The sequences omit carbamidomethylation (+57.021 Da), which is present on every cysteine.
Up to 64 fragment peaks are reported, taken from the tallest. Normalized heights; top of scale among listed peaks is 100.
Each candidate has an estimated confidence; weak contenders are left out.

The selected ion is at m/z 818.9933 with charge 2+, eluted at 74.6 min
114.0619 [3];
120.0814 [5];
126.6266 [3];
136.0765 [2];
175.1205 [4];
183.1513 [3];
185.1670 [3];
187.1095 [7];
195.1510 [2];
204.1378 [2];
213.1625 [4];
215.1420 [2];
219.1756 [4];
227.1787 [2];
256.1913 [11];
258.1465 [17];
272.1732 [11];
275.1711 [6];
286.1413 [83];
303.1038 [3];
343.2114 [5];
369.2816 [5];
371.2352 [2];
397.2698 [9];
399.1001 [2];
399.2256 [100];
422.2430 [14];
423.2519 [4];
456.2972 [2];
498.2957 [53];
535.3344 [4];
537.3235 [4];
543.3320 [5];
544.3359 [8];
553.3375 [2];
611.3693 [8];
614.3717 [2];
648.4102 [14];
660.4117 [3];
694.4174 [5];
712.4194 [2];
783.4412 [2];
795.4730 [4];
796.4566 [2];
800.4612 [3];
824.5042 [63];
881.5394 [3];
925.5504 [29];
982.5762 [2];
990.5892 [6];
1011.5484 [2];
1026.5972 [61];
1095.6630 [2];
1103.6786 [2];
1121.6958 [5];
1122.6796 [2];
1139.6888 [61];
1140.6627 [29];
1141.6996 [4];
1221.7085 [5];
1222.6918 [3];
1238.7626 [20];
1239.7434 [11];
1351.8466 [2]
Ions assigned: 399.2256 (b4), 286.1413 (b3), 824.5042 (y8), 1139.6888 (y11), 1026.5972 (y10), 498.2957 (b5), 925.5504 (y9), 1238.7626 (y12), 258.1465 (a3), 272.1732 (y2), 543.3320 (y5), 694.4174 (b7-H2O), 343.2114 (y3), 795.4730 (b8-H2O), 175.1205 (y1), 213.1625 (internal LV), 185.1670 (internal LV-CO), 1351.8466 (y13), 227.1787 (internal LL), 614.3717 (y6), 215.1420 (internal LT), 553.3375 (internal PLASLA), 712.4194 (b7), 456.2972 (y4)
Sequence: [Formyl]-SGLLVLTTPLASLAPR
Reliability: 85%
Modified residues: formylation on the N-terminus
Calculated mass: 1635.9560 Da
Matched intensity: 72%

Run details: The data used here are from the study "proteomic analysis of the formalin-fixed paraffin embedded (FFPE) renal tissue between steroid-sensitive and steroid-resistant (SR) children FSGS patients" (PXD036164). Source organism: Homo sapiens. The sample: material: kidney biopsy, formalin-fixed paraffin-embedded; clinical group: focal segmental glomerulosclerosis (children). The peptides result from digestion with trypsin. The instrument in this experiment was Q Exactive HF; ions were fragmented by HCD.